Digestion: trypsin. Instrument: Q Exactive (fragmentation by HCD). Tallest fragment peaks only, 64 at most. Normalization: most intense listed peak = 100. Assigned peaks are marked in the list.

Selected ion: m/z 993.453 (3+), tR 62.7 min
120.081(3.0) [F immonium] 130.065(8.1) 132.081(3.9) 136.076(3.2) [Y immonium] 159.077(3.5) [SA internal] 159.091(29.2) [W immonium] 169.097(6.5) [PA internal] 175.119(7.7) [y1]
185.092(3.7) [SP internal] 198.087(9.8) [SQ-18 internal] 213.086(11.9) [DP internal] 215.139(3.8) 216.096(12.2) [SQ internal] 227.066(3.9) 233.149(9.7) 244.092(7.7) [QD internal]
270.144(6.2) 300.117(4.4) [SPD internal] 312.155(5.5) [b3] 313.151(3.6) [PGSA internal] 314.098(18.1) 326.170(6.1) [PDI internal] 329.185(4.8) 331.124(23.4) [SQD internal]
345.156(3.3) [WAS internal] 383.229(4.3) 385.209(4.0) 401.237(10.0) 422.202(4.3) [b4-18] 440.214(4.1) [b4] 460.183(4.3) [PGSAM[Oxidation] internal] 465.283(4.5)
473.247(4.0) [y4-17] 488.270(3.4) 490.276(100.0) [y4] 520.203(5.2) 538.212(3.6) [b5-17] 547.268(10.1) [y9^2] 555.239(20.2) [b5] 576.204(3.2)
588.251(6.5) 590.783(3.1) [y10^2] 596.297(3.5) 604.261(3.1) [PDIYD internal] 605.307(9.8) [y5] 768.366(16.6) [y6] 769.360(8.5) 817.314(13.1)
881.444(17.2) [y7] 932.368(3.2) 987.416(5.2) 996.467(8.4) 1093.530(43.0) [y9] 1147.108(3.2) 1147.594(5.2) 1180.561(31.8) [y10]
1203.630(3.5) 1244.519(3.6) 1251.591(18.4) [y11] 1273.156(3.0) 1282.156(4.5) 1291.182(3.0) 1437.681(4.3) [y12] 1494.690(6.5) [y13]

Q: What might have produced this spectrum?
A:
* [Gln->pyro-Glu]-QLSQDPGSAM[Oxidation]QGGDLGWASPDIYDPAFR (very strong, 99%)

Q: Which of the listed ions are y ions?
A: y1, y4, y5, y6, y7, y9, y10, y11, y12 and y13.

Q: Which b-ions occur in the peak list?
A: b3, b4 and b5.